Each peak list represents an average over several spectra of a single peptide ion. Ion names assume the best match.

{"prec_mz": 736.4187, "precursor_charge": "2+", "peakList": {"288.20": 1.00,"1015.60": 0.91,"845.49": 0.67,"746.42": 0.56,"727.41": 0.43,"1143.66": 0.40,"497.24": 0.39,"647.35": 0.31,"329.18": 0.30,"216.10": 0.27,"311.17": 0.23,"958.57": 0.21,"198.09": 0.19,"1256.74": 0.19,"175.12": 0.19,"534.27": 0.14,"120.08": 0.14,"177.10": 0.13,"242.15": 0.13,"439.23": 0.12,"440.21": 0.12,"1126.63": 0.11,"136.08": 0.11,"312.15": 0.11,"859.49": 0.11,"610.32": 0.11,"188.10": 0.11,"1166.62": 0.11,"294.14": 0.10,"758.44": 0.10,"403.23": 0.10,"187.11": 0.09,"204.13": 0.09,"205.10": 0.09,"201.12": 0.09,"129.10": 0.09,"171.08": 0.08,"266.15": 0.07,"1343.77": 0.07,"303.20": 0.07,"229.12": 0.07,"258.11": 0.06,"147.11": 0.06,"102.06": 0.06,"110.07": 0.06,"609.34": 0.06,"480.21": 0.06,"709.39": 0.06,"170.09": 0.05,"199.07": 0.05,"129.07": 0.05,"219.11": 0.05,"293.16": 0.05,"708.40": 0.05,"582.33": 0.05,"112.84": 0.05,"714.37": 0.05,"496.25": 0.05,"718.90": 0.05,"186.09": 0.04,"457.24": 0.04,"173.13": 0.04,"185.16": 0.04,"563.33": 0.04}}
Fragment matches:
175.12  y(1)
288.20  y(2)
403.23  y(3)
534.27  y(4)
647.35  y(5)
746.42  y(6)
845.49  y(7)
958.57  y(8)
1015.60  y(9)
1143.66  y(10)
1256.74  y(11)
1343.77  y(12)
216.10  b(2)
329.18  b(3)
457.24  b(4)
1126.63  y(10)-NH3
563.33  y(10)-H2O++
198.09  b(2)-H2O
199.07  b(2)-NH3
311.17  b(3)-H2O
312.15  b(3)-NH3
439.23  b(4)-H2O
440.21  b(4)-NH3
496.25  b(5)-H2O
497.24  b(5)-NH3
609.34  b(6)-H2O
610.32  b(6)-NH3
708.40  b(7)-H2O
709.39  b(7)-NH3
1166.62  b(11)-H2O
188.10  a(2)
727.41  precursor-H2O++
173.13  internal-SL-CO
186.09  internal-QG
201.12  internal-SL
229.12  internal-DI
242.15  internal-LQ
Candidate: QSLQGLVVLMDIR (0.99)
Molecular formula: C64H114N18O19S
Cleavages seen: 12 of 12
From protein: Probable GTP-binding protein EngB (engB, P0A6P7)
Taxon: Escherichia coli

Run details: The sample material stems from Escherichia coli. For these spectra the fragmentation method was HCD.